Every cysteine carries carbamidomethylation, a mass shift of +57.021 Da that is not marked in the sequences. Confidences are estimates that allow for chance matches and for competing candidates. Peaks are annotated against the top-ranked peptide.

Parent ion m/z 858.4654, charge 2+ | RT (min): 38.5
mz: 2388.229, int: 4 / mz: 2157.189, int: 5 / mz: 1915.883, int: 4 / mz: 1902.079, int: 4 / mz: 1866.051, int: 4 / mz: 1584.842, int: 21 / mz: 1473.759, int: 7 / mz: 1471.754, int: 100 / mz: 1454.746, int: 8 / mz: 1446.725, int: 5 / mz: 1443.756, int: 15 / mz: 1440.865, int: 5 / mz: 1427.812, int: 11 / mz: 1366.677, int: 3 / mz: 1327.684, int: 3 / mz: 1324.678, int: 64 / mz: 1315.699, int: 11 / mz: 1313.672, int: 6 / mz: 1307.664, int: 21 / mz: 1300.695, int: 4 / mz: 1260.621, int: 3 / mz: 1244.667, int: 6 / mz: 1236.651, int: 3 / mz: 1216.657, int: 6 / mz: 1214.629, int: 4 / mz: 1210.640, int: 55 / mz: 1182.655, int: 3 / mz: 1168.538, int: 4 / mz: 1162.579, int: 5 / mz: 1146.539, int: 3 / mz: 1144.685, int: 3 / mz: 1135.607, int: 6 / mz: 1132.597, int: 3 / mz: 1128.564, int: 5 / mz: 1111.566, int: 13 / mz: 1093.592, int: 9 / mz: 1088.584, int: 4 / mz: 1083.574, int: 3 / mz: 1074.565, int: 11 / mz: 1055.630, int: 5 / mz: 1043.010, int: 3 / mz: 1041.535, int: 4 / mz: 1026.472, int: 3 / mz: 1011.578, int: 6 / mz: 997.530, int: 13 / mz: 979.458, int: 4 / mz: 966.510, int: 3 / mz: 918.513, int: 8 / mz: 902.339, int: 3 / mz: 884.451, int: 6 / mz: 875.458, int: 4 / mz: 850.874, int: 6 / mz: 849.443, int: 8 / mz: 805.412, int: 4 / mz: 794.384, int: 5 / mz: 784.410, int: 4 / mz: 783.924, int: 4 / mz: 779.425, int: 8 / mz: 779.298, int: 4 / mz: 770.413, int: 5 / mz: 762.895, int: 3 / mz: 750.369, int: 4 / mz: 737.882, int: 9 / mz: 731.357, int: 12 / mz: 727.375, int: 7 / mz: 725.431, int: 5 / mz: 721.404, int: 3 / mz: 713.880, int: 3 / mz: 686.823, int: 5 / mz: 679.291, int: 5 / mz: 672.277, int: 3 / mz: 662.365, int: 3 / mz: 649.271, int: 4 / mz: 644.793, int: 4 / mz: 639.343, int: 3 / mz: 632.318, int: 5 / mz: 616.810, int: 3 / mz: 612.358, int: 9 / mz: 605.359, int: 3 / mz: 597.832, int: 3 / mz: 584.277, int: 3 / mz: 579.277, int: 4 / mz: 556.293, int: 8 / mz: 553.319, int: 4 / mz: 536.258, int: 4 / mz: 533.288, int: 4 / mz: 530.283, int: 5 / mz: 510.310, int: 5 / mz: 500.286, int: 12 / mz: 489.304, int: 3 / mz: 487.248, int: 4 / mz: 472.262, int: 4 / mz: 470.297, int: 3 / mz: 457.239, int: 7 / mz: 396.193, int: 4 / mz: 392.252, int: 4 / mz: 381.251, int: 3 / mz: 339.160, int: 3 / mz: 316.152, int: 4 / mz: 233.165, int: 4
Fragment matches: 392.252 [y3 +FLL], 605.359 [y5 +VN], 1216.657 [y11], 500.286 [b4], 884.451 [b8], 997.530 [b9 +L], 1111.566 [b10 +N], 556.293 [b10²⁺], 1210.640 [b11 +V], 1324.678 [b12 +N], 1471.754 [b13 +F], 1584.842 [b14 +L], 1307.664 [b12-NH3], 1454.746 [b13-NH3], 727.375 [b13-H2O²⁺], 783.924 [b14-H2O²⁺], 784.410 [b14-NH3²⁺], 1083.574 [a10], 1443.756 [a13]
Rank 1: TELRPGETLNVNFLL
Posterior probability: 90%
Alternatives: nothing close
Elemental formula: C77H126N20O24; Mass error: -5.3 ppm; Matched intensity: 49%; Source protein: Complement C3 (C3, P01024); Protein positions: 463-477; Neutral mass: 1714.916 Da; Order not shown by the fragments: T1-R4, P5-T8

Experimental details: This sample is of Homo sapiens origin. Proteins were proteolysed with trypsin. Spectrometer: maXis.